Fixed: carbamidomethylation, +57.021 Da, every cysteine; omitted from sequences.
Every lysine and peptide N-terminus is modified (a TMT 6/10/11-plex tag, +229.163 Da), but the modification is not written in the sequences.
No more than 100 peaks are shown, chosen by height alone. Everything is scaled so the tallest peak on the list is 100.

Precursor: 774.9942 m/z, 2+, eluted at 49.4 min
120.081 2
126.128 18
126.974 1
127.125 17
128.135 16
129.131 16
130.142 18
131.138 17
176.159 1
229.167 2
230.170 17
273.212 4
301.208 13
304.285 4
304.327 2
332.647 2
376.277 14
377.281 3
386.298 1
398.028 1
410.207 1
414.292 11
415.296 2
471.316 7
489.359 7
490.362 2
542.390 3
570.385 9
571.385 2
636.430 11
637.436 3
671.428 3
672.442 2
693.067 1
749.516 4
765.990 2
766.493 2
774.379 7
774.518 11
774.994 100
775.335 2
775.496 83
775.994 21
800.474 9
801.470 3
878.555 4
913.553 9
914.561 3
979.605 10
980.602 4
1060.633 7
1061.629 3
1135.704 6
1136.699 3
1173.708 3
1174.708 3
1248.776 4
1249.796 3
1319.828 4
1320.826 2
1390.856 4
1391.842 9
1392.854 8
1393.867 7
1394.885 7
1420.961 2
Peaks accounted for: 376.277 y1 +K; 489.359 y2 +I; 636.430 y3 +F; 749.516 y4 +I; 878.555 y5 +E; 979.605 y6 +T; 1135.704 y8 +GV; 1248.776 y9 +L; 301.208 b1 +A; 414.292 b2 +L; 471.316 b3 +G; 570.385 b4 +V; 671.428 b5 +T; 800.474 b6 +E; 913.553 b7 +I; 1060.633 b8 +F; 1173.708 b9 +I; 273.212 a1; 386.298 a2; 542.390 a4; 765.990 parent-H2O++; 774.994 parent++; 120.081 imm F; 230.170 cleaved tag; 126.128 tag reporter; 127.125 tag reporter; 128.135 tag reporter; 129.131 tag reporter; 130.142 tag reporter; 131.138 tag reporter; 377.281 y1 isotope; 415.296 b2 isotope; 490.362 y2 isotope; 571.385 b4 isotope; 637.436 y3 isotope; 766.493 parent-H2O++ isotope; 775.496 parent++ isotope; 775.994 parent++ 2nd isotope; 801.470 b6 isotope; 914.561 b7 isotope; 980.602 y6 isotope; 1061.629 b8 isotope; 1136.699 y8 isotope; 1174.708 b9 isotope
Possible identities:
  ALGVTEIFIK: very strong
Calculated monoisotopic mass: 1547.9693 Da | Precursor mass error: +3.0 ppm | Bond coverage: 9 of 9 | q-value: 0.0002 | Organism: Rattus norvegicus | Order taken from the database: none

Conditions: Sample origin: Rattus norvegicus. The sample: material: adenohypophysis; multiplexed conditions: negative control and GnRH (gonadorelin) treated. The digesting enzyme was trypsin. The mass spectrometer used was Q Exactive HF, with HCD as the fragmentation method.